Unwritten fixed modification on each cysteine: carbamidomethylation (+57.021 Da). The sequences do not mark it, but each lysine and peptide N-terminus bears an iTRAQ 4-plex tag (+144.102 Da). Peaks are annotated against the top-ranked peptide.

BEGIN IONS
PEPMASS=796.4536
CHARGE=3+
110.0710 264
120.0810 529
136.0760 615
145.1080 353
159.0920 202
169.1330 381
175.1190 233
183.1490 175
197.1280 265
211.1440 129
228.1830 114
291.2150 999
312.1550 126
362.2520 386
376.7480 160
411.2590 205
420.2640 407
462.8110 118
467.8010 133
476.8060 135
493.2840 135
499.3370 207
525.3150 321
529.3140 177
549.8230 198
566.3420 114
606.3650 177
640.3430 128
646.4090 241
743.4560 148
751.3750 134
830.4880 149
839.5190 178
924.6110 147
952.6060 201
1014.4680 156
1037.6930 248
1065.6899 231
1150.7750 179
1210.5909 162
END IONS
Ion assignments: y1 (291.2150); y6 (830.4880); b3 (499.3370); b4 (646.4090); b5 (743.4560); PVD internal (312.1550); ISPL internal (411.2590); imm. F (120.0810); whole tag (145.1080)
Matches:
1) IQIFPVDSAIDTISPLNQK, probability 90%
Mods: only the fixed ones
Explained intensity: 31%
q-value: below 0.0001
From protein: Protein phosphatase 1 regulatory subunit 21 (Ppp1r21, Q3TDD9)
Position in protein: 281-299
Taxon: Mus musculus
Observed mass: 2386.339 Da

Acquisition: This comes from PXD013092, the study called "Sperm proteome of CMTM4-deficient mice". Taxon: Mus musculus. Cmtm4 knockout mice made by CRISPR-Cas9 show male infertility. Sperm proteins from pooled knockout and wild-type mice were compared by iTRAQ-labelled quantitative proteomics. Sample conditions: material: sperm; itraq mix: Cmtm4 knockout and wild type. The proteins were cleaved with trypsin. Instrument used: Q Exactive.